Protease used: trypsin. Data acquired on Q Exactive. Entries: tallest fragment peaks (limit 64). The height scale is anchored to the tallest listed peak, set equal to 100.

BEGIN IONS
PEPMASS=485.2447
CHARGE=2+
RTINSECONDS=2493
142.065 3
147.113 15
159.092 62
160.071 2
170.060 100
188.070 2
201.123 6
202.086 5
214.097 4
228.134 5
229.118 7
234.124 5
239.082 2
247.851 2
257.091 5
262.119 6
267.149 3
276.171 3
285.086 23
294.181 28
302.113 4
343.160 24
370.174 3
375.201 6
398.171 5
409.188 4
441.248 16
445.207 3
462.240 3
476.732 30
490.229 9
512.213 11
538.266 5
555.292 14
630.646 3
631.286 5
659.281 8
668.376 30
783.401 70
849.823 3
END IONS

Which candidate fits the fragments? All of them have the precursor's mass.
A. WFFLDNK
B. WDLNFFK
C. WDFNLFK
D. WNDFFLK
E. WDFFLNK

Option B, WDLNFFK.

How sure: 0.99
Fragment assignments: 783.401 y6 | 159.092 immonium W | 476.732 p-NH3++ | 668.376 y5 | 294.181 y2 | 343.160 internal DLN | 441.248 y3 | 147.113 y1 | 555.292 y4 | 512.213 b4-NH3 | 490.229 internal DLNF | 659.281 b5-NH3 | 229.118 internal DL | 375.201 internal LNF | 201.123 internal DL-CO | 262.119 internal NF | 538.266 y4-NH3 | 228.134 internal LN | 234.124 internal NF-CO | 302.113 b2 | 409.188 internal NFF | 276.171 y2-H2O